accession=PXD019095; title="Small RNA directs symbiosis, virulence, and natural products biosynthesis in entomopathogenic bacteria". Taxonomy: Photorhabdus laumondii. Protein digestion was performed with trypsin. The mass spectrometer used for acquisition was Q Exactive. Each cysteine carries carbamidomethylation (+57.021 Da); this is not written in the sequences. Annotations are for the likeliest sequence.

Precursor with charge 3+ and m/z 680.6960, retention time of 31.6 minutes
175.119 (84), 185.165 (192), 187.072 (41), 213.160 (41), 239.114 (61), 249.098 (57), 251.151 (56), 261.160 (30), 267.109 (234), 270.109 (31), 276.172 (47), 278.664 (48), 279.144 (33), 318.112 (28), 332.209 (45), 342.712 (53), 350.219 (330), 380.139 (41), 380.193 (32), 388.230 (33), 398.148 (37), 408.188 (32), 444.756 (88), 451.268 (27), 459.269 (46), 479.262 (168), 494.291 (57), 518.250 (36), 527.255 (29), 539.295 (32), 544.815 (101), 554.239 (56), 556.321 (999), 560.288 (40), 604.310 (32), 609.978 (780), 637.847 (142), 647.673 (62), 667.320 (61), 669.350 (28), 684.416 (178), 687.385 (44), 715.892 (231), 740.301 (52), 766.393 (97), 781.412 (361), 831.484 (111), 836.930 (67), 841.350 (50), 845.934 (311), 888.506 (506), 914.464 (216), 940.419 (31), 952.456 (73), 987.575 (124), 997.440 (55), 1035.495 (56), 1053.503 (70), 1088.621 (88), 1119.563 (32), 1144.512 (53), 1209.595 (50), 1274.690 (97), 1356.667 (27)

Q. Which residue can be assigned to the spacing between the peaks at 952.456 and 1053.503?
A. Gap: 101.047 | Match: threonine (T) | Residue mass: 101.048

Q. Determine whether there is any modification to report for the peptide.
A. No reportable modification.

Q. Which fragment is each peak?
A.
175.119	y1 +R
388.230	y4 +GGV
459.269	y5 +A
556.321	y6 +P
278.664	y6^2+
684.416	y7 +K
342.712	y7^2+
831.484	y8 +F
888.506	y9 +G
444.756	y9^2+
987.575	y10 +V
494.291	y10^2+
1088.621	y11 +T
544.815	y11^2+
1274.690	y13 +GE
637.847	y13^2+
687.385	y14^2+ +V
715.892	y15^2+ +G
781.412	y16^2+ +M
845.934	y17^2+ +E
914.464	y18^2+ +H
609.978	y18^3+
647.673	y19^3+ +I
213.160	b2 +VI
350.219	b3 +H
479.262	b4 +E
667.320	b6 +MG
766.393	b7 +V
952.456	b9 +GE
1053.503	b10 +T
527.255	b10^2+
1209.595	b12 +VG
1356.667	b13 +F
539.295	y6-17
836.930	y17-18^2+
332.209	b3-18
1035.495	b10-18
518.250	b10-18^2+
185.165	a2
451.268	a4
187.072	internal GE
239.114	internal HE-28
249.098	internal HE-18
251.151	internal IH
267.109	internal HE
276.172	internal FK
318.112	internal EMG
380.139	internal HEM-18
380.193	internal IHE
398.148	internal HEM

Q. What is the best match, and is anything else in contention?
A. VIHEMGVGETVGFKPAGGVR [99%]